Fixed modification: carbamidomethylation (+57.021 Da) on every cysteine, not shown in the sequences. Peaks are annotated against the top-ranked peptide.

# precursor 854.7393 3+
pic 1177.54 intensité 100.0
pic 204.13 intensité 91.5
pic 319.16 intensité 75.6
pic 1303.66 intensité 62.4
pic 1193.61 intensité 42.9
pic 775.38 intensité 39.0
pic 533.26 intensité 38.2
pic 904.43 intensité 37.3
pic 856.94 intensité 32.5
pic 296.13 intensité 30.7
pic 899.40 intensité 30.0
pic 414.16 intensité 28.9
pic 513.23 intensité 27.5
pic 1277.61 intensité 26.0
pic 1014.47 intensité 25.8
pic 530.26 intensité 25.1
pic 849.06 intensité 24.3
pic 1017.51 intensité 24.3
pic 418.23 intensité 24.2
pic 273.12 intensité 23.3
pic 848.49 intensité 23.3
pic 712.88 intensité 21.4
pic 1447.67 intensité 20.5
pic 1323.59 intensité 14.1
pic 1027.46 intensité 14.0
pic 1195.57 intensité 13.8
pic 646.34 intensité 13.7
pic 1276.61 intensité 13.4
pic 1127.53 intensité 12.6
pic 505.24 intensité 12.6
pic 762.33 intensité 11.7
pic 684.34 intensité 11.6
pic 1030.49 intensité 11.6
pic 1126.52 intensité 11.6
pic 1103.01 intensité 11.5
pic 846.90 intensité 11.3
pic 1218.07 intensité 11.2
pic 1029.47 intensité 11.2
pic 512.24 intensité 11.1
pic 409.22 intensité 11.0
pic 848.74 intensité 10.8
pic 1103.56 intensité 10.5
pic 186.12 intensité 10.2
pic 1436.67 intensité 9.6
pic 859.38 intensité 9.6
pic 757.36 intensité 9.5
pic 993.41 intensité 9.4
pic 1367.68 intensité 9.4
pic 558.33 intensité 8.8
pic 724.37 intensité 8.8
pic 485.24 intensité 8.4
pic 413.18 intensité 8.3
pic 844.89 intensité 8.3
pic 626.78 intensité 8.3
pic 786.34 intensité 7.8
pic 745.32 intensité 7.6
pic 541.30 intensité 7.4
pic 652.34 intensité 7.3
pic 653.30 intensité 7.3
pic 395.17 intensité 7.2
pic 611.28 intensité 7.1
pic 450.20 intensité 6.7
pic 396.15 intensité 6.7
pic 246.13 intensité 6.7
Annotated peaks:
186.12  y2-H2O
204.13  y2
273.12  internal-TGN
296.13  internal-HSA
319.16  y3
418.23  y4
533.26  y5
646.34  y6
775.38  y7
844.89  y16-H2O++
848.74  parent-H2O+++
849.06  parent-NH3+++
904.43  y8
1017.51  y9
1177.54  y10
1276.61  y11
1447.67  y13
Peptide call: SSVSISHSASATGNVCIEEIDVDGK
Confidence: 99%
PTMs: only the fixed ones
Theoretical neutral mass: 2561.1915 Da
Error: +1.8 ppm
Matched intensity: 46%
Backbone bonds with an ion: 11 of 24
Protein match: Lamin-B1 (LMNB1, P20700)
Location: 428-452
Measured neutral mass: 2561.196 Da
Stretches of unproven order: S1-T12, G13-N14, G24-K25

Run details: Organism: Homo sapiens. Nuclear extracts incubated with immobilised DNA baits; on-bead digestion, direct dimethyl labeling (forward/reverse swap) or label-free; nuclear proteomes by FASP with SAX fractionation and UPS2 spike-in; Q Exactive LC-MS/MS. Conditions of this sample: material: peripheral blood mononuclear cell nuclear extract; treatment: none (nuclear proteome); extract: nuclear extract, FASP digest; method: label-free, SAX fractionation; fraction: SAX pH 6. Fragmentation method: HCD.